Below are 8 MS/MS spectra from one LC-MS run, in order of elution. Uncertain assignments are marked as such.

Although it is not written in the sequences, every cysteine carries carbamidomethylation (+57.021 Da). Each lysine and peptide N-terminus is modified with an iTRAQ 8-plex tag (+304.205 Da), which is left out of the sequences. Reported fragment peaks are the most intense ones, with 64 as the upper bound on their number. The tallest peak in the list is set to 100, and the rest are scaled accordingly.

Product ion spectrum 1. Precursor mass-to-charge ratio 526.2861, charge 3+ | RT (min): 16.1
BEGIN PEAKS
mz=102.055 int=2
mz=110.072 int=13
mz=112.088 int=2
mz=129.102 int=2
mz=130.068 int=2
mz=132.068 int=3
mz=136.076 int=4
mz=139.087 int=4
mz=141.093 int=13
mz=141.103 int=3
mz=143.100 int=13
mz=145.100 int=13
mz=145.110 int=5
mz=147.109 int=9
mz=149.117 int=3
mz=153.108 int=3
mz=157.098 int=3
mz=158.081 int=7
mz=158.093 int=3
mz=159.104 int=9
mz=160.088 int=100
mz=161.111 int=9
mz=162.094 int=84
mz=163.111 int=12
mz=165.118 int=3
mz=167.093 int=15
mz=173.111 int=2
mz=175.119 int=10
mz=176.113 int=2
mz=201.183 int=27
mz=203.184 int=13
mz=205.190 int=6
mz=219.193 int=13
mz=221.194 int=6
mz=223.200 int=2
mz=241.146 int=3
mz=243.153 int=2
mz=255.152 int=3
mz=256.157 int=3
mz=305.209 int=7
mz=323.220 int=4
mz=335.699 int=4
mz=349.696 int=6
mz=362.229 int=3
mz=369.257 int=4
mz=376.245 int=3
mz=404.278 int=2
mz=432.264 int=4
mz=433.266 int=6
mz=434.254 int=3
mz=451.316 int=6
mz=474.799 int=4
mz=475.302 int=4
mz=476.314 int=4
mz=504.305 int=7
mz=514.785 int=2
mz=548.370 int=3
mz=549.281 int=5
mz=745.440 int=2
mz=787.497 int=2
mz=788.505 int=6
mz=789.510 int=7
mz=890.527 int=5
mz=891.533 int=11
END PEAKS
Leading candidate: EDEEYKR
Posterior probability: 80%
Other candidates: another sequence or form, probability 20%
What each peak is:
m/z 102.055: imm E
m/z 112.088: imm R-NH3
m/z 136.076: imm Y
m/z 158.093: y1-NH3
m/z 175.119: y1
m/z 434.254: b1
m/z 514.785: y5 2+
m/z 549.281: b2

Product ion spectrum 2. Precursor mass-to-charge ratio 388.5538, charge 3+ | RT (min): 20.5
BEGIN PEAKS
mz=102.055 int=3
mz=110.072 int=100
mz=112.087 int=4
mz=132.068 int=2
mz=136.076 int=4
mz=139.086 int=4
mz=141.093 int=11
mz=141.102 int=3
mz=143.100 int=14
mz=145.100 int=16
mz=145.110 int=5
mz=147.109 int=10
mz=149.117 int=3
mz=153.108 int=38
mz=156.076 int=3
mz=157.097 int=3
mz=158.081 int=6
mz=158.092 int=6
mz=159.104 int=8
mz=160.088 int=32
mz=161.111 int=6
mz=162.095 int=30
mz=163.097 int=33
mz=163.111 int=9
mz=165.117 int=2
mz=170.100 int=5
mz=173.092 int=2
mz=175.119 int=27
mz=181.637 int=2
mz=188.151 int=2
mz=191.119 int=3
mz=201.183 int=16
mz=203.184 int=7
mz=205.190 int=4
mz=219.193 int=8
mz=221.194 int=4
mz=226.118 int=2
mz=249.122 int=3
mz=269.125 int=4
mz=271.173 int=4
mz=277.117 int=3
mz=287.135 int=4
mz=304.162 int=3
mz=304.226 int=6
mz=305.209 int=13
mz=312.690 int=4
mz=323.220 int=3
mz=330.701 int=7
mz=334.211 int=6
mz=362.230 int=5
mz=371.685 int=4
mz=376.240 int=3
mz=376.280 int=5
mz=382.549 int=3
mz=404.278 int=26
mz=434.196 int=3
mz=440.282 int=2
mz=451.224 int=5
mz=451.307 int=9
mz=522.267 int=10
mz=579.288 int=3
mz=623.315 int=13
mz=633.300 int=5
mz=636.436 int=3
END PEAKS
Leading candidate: VHTAFER
Posterior probability: 99%
Modified residues: only the fixed ones | Precursor error: -0.5 ppm | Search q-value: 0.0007 | Residues whose order the peaks leave open: none
What each peak is:
m/z 102.055: imm E
m/z 110.072: imm H
m/z 112.087: imm R-NH3
m/z 158.092: y1-NH3
m/z 175.119: y1
m/z 226.118: y3 2+
m/z 271.173: b2 2+
m/z 287.135: y2-NH3
m/z 304.162: y2
m/z 312.690: b3-H2O 2+
m/z 371.685: y6-H2O 2+
m/z 382.549: precursor-H2O 3+
m/z 404.278: b1
m/z 451.224: y3
m/z 522.267: y4
m/z 623.315: y5

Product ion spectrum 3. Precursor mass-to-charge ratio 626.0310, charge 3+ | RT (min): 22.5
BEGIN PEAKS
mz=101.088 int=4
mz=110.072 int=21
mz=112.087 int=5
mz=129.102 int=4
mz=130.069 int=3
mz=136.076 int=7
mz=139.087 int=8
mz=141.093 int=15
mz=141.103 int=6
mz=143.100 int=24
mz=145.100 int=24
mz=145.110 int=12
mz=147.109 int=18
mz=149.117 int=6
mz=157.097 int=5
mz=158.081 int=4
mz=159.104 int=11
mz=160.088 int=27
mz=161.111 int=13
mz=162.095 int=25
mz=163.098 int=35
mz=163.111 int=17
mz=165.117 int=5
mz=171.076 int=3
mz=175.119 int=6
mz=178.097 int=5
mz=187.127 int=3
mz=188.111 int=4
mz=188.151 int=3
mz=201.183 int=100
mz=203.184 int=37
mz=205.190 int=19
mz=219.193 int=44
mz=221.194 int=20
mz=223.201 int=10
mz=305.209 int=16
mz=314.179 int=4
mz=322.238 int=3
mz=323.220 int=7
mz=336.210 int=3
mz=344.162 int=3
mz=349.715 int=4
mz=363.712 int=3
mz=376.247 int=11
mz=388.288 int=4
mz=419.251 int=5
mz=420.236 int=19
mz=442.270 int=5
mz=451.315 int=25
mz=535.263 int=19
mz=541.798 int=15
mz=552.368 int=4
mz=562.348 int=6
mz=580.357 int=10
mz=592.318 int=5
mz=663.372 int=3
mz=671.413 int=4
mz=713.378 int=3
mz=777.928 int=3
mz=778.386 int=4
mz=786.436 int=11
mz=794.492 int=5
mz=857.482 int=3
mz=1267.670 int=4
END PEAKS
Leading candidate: DDKDTIEK
Posterior probability: 90%
Modified residues: only the fixed ones | Precursor error: -0.3 ppm | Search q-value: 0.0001 | Residues whose order the peaks leave open: K3-D4
What each peak is:
m/z 305.209: tag ion
m/z 420.236: b1
m/z 451.315: y1
m/z 535.263: b2
m/z 541.798: b4 2+
m/z 562.348: y2-H2O
m/z 580.357: y2
m/z 592.318: b5 2+
m/z 671.413: y6 2+
m/z 713.378: b7 2+
m/z 794.492: y4

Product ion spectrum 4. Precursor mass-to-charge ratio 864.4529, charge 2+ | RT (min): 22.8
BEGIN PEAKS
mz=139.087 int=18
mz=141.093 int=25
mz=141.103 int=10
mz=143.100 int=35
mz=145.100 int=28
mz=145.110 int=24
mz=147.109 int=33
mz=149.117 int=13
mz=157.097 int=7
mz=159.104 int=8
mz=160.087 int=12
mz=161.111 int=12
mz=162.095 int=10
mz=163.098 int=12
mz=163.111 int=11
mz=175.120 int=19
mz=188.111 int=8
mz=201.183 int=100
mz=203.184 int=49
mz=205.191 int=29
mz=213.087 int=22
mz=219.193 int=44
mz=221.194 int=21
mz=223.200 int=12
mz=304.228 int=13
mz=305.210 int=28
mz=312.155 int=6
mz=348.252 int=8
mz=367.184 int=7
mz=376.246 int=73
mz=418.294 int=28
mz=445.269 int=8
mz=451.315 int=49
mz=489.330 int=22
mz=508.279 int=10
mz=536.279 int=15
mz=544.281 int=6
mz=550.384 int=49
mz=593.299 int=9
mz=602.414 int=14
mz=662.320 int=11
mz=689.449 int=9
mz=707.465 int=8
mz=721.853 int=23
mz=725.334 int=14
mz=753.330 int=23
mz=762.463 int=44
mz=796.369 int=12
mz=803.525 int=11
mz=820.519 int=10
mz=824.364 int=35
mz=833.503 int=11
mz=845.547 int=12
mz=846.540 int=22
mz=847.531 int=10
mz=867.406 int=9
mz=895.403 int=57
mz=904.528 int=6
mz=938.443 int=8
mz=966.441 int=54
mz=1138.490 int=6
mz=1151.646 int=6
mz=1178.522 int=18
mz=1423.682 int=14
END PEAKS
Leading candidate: ACGCAAAPDVK
Posterior probability: 99%
Modified residues: only the fixed ones | Precursor error: -2.5 ppm | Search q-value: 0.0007 | Residues whose order the peaks leave open: P8-D9
What each peak is:
m/z 305.210: tag ion
m/z 312.155: internal PDV
m/z 348.252: a1
m/z 376.246: b1
m/z 451.315: y1
m/z 508.279: a2
m/z 536.279: b2
m/z 550.384: y2
m/z 593.299: b3
m/z 725.334: a4
m/z 753.330: b4
m/z 762.463: y4
m/z 796.369: a5
m/z 824.364: b5
m/z 833.503: y5
m/z 867.406: a6
m/z 895.403: b6
m/z 904.528: y6
m/z 938.443: a7
m/z 966.441: b7
m/z 1178.522: b9

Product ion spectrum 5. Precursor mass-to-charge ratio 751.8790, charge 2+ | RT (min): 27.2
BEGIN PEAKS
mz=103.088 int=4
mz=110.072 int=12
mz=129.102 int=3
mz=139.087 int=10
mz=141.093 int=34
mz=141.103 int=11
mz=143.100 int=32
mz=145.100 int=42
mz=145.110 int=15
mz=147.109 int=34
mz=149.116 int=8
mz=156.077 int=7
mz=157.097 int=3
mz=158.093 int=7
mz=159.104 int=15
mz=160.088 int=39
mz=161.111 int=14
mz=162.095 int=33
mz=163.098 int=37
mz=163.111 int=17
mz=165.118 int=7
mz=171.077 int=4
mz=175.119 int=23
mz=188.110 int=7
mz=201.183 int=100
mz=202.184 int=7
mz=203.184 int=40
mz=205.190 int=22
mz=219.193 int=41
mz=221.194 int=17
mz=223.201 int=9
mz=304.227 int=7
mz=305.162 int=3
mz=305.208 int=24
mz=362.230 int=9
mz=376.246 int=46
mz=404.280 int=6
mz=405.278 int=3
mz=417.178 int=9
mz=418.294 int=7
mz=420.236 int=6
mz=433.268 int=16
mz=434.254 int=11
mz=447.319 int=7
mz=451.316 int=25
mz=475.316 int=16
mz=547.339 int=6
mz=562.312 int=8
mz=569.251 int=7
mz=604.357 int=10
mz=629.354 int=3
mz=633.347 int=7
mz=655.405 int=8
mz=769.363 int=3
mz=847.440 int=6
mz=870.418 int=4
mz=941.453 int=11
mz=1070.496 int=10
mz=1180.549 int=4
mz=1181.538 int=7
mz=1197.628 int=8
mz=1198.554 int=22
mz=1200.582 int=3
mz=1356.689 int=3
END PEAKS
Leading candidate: QEATTVSCFR
Posterior probability: 90%
Modified residues: only the fixed ones | Precursor error: -4.5 ppm | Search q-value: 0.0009 | Residues whose order the peaks leave open: T5-V6, S7-F9
What each peak is:
m/z 158.093: y1-NH3
m/z 175.119: y1
m/z 305.162: y2-NH3
m/z 405.278: a1
m/z 433.268: b1
m/z 562.312: b2
m/z 569.251: y4
m/z 633.347: b3
m/z 769.363: y6
m/z 870.418: y7
m/z 941.453: y8
m/z 1070.496: y9

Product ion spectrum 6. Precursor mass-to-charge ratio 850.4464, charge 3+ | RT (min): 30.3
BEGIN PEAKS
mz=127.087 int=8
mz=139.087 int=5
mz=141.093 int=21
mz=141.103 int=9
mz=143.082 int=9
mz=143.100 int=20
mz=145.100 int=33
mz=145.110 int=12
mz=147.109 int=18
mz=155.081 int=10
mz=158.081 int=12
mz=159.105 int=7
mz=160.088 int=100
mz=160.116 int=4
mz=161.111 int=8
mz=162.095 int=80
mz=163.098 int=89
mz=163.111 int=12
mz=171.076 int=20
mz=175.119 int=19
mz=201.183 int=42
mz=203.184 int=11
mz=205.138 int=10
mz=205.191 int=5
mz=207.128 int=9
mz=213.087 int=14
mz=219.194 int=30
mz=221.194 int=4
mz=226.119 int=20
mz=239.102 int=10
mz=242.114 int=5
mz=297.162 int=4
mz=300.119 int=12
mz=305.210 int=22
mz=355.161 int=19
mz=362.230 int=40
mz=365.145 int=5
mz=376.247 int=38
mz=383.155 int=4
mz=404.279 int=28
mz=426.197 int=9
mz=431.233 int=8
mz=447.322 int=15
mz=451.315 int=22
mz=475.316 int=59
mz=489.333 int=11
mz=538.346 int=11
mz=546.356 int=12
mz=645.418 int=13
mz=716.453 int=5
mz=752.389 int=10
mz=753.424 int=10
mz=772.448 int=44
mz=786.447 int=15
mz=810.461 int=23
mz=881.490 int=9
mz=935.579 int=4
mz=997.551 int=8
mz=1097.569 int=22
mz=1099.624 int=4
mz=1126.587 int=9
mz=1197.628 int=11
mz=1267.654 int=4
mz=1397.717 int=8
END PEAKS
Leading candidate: VAPAEPQEAPDSTAAGGSASK
Posterior probability: 99%
Modified residues: only the fixed ones | Precursor error: -2.2 ppm | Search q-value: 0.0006 | Residues whose order the peaks leave open: P3-E5, P6-Q7, P10-A14, G17-A19
What each peak is:
m/z 300.119: internal PDS
m/z 305.210: tag ion
m/z 355.161: internal EPQ
m/z 404.279: b1
m/z 426.197: internal AEPQ
m/z 447.322: a2
m/z 451.315: y1
m/z 475.316: b2
m/z 538.346: y2
m/z 753.424: y5
m/z 772.448: b5
m/z 810.461: y6
m/z 881.490: y7
m/z 997.551: b7
m/z 1126.587: b8
m/z 1197.628: b9

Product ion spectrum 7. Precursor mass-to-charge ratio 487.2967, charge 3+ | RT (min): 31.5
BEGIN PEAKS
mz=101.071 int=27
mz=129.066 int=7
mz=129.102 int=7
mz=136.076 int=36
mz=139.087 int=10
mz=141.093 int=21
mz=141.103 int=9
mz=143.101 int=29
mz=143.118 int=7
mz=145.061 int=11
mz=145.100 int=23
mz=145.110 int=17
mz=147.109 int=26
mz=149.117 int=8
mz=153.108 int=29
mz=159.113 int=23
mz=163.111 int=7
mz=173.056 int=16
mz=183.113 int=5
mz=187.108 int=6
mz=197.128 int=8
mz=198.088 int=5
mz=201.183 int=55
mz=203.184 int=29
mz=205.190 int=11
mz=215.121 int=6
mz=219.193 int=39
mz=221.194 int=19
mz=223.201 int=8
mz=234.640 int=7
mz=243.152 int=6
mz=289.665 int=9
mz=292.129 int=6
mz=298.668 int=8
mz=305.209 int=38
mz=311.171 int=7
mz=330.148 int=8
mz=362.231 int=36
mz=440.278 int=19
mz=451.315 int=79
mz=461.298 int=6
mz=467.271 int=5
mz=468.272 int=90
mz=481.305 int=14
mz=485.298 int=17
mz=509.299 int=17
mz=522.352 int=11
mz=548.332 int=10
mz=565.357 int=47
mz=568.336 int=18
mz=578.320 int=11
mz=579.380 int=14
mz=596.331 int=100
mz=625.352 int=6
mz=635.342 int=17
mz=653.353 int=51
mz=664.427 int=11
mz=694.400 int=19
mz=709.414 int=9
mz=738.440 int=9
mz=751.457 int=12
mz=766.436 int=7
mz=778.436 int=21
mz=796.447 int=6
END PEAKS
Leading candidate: YQISVNK
Posterior probability: 99%
Modified residues: only the fixed ones | Precursor error: +1.8 ppm | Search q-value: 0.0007 | Residues whose order the peaks leave open: none
What each peak is:
m/z 101.071: imm Q
m/z 136.076: imm Y
m/z 305.209: tag ion
m/z 440.278: a1
m/z 451.315: y1
m/z 468.272: b1
m/z 548.332: y2-NH3
m/z 565.357: y2
m/z 568.336: a2
m/z 578.320: b2-H2O
m/z 596.331: b2
m/z 664.427: y3
m/z 709.414: b3
m/z 751.457: y4
m/z 778.436: b4-H2O
m/z 796.447: b4

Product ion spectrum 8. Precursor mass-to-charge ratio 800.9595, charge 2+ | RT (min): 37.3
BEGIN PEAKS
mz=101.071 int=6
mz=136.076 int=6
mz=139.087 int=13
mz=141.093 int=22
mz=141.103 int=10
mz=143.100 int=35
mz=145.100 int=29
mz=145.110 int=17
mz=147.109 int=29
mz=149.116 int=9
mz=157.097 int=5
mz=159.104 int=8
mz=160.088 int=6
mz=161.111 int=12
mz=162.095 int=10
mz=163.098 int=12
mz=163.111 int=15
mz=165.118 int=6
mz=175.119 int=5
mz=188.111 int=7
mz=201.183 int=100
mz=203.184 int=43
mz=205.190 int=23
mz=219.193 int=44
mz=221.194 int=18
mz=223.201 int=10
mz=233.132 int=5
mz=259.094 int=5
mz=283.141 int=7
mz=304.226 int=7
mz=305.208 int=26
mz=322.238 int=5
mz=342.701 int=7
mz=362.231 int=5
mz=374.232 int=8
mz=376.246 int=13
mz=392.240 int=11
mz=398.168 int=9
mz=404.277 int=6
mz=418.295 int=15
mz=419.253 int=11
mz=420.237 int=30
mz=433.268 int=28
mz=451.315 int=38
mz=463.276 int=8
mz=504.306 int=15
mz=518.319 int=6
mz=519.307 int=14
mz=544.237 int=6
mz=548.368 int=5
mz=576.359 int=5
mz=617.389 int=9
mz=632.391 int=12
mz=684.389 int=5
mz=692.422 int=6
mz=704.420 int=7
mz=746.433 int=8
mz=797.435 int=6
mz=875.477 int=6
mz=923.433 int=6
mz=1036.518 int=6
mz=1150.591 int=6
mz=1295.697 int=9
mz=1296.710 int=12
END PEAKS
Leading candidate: QALEEFQK
Posterior probability: 90%
Modified residues: only the fixed ones | Precursor error: -2.3 ppm | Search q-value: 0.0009 | Residues whose order the peaks leave open: F6-Q7
What each peak is:
m/z 101.071: imm Q
m/z 305.208: tag ion
m/z 433.268: b1
m/z 451.315: y1
m/z 504.306: b2
m/z 617.389: b3
m/z 746.433: b4
m/z 875.477: b5
m/z 1150.591: b7

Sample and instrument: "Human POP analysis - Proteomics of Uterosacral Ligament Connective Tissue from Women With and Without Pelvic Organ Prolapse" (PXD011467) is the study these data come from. This sample is of Homo sapiens origin. The study looks for proteins that differ in uterosacral ligament connective tissue between women with pelvic organ prolapse and control women. Tissue from four prolapse patients and four controls was labelled with iTRAQ, and the labelled samples were pooled and analysed together; candidates were checked by western blot. The protein sample was treated with trypsin for digestion. The spectra were recorded on Q Exactive.